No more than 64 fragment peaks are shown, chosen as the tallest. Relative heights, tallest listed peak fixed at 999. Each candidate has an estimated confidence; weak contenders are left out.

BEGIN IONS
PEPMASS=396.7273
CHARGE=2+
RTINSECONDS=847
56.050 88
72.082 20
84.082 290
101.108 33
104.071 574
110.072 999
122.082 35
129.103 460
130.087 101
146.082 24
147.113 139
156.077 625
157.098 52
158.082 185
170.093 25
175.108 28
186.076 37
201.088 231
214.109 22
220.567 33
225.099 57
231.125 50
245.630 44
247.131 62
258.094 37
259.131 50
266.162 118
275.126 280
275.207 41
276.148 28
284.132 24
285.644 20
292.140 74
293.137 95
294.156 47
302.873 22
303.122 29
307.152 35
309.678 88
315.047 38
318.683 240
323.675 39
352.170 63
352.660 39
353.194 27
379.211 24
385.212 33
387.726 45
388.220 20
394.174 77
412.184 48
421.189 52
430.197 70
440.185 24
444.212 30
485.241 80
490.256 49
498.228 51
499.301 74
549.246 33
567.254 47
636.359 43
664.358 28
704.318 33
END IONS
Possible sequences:
* GVHSHKK: 0.95
PTMs: none
Monoisotopic mass: 791.4402 Da
Mass error: -0.2 ppm
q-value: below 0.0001
Source protein: Large ribosomal subunit protein uL23 (RPL23A, P62750)
Protein positions: 31-37
Organism: Homo sapiens
Neutral mass: 791.440 Da
Order not shown by the fragments: G1-V2, S4-H5
Peaks accounted for: 147.11 y1; 275.21 y2; 499.30 y4; 636.36 y5; 318.68 y5++; 157.10 b2; 294.16 b3; 323.68 b6++; 130.09 y1-NH3; 309.68 y5-H2O++; 276.15 b3-H2O; 129.10 a2; 266.16 a3; 387.73 precursor-H2O++; 353.19 int SHK; 490.26 int HSHK; 72.08 Imm-V; 84.08 Imm-K-NH3; 101.11 Imm-K; 110.07 Imm-H

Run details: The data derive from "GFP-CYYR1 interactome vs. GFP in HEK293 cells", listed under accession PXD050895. Source organism: Homo sapiens. Sample details: strain: HEK293; material: cell lysate; extract: GFP-Trap affinity pull-down. Enzyme used for proteolysis: trypsin. Run on Q Exactive HF-X, fragmented with HCD.